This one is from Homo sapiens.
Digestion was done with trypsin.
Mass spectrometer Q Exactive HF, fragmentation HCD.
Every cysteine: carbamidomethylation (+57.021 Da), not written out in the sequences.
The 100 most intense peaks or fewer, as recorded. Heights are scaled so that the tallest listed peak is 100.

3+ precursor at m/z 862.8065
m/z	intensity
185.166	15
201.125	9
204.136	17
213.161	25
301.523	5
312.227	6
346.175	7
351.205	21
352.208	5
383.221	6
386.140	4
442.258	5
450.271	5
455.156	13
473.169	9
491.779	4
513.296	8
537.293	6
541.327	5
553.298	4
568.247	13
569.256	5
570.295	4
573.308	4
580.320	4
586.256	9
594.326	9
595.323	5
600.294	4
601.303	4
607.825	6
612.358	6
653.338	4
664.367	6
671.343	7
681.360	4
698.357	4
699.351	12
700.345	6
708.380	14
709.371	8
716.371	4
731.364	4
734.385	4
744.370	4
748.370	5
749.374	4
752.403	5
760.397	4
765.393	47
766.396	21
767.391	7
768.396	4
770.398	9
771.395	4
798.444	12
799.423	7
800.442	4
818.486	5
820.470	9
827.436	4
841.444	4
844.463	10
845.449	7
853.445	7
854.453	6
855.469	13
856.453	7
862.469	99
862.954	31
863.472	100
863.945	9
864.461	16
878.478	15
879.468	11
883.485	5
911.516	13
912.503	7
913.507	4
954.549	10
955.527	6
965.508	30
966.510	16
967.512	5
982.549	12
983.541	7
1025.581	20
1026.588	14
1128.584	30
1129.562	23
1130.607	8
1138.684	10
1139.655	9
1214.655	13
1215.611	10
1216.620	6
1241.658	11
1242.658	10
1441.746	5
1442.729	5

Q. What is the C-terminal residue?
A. K, lysine.

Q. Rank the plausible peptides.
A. VLVTGAAGQ[Deamidated]IAYSLLYSIGNGSVFGK
Probability correct: 95%

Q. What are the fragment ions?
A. [(765.393, "y8+"), (1128.584, "y11+"), (965.508, "y10+"), (213.161, "b2+"), (1129.562, "y23-NH3++"), (351.205, "y3+"), (766.396, "y8+ 13C"), (204.136, "y2+"), (966.510, "y10+ 13C"), (185.166, "a2+"), (878.478, "y9+"), (708.380, "y7+"), (911.516, "b10+"), (1214.655, "b13-H2O+"), (798.444, "b9+"), (982.549, "b11+"), (1241.658, "y12+"), (1242.658, "y12+ 13C"), (1215.611, "b13-NH3+"), (201.125, "VT internal"), (594.326, "y6+"), (346.175, "y7-NH3++"), (312.227, "b3+"), (537.293, "y5+"), (1216.620, "b13-NH3+ 13C"), (1441.746, "y14+"), (352.208, "y3+ 13C"), (450.271, "y4+"), (748.370, "y8-NH3+"), (967.512, "y10+ 13C2"), (541.327, "b6+"), (749.374, "y8-NH3+ 13C")]

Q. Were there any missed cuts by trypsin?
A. Zero.

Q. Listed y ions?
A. y2, y3, y4, y5, y6, y7, y8, y9, y10, y11, y12 and y14.

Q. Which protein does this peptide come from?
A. Malate dehydrogenase, cytoplasmic (MDH1, P40925), residues 7 to 32.